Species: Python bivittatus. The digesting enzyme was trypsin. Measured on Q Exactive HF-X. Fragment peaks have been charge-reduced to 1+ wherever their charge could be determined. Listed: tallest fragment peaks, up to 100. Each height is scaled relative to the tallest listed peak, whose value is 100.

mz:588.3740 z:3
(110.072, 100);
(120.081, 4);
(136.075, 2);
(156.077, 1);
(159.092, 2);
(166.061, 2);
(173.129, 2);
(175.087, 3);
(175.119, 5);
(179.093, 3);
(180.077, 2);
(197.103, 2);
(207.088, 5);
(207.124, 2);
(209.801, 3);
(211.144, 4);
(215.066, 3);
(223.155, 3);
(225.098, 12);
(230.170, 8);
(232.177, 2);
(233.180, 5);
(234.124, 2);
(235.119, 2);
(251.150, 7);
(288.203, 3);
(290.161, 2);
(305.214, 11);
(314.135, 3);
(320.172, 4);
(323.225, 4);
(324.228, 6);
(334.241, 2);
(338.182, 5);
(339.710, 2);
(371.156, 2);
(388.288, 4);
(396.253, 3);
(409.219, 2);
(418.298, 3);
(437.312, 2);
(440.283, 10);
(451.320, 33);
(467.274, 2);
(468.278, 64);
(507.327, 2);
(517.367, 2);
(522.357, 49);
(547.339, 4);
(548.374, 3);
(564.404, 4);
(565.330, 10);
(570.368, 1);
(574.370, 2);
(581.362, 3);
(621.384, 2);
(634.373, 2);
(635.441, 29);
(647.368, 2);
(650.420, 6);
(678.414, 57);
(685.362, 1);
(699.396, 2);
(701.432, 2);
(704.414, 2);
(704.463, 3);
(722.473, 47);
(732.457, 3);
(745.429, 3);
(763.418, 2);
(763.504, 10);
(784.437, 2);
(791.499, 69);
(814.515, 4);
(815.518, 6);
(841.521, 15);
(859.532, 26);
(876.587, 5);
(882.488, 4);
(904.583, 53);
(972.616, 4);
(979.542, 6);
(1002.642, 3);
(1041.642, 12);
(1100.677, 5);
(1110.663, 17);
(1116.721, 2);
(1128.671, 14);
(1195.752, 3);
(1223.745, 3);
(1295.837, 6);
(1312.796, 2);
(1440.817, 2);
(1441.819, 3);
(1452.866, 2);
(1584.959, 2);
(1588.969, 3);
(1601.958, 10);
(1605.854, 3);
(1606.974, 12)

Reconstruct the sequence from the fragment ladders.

The precursor ion (m/z 588.3740, charge 3+) has a neutral mass of 1762.100 Da.

The y-ion series, read from the C-terminus, with a start of 19.018 (water plus a proton):
y1 451.320: +432.302 = K(+304.21)
y2 522.357: +71.037 = A
y3 635.441: +113.084 = L/I
y4 722.473: +87.032 = S
y5 859.532: +137.059 = H
y6 972.616: +113.084 = L/I
y(n) 1295.837: +323.221 = an unresolved gap
From the last y ion to the whole peptide (MH+): 467.27 = Y with the terminal +304.21

b ladder (N-terminus first), start = proton (1.007):
b1 468.278: +467.271 = Y with the terminal +304.21
b2 565.330: +97.052 = P
b3 678.414: +113.084 = L/I
b4 791.499: +113.085 = L/I
b5 904.583: +113.084 = L/I
b6 1041.642: +137.059 = H
b7 1128.671: +87.029 = S
b9 1312.796: +184.125 = a gap (could be A + L/I, in either order)
From the final b ion to the whole peptide (MH+ minus water): 432.30 = K(+304.21)

Assigned peptide [+304.2071]-YPLLLHSIAK[+304.2071], theoretical mass 1762.100 Da. The mass differences alone cannot distinguish L from I.

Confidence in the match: very high
Fragment assignments:
* 110.07 = imm. H
* 791.50 = b4
* 468.28 = b1
* 678.41 = b3
* 904.58 = b5
* 522.36 = y2
* 722.47 = y4
* 451.32 = y1
* 635.44 = y3
* 859.53 = y5
* 1110.66 = b7-18
* 841.52 = y5-18
* 1128.67 = b7
* 225.10 = internal-HS
* 1041.64 = b6
* 305.21 = cleaved tag
* 440.28 = a1
* 763.50 = a4
* 565.33 = b2
* 251.15 = internal-LH
* 650.42 = a3
* 324.23 = internal-PLL
* 1295.84 = y9
* 1100.68 = a7
* 338.18 = internal-LHS
* 876.59 = a5
* 207.09 = internal-HS-18
* 972.62 = y6
* 320.17 = internal-LHS-18
* 211.14 = internal-PL
* 223.16 = internal-LH-28
* 1223.75 = b8-18
* 704.46 = y4-18
* 621.38 = b8^2
* 197.10 = internal-HS-28
* 437.31 = internal-PLLL
* 1312.80 = b9
* 574.37 = internal-PLLLH
* 409.22 = internal-HSIA
* 136.08 = imm. Y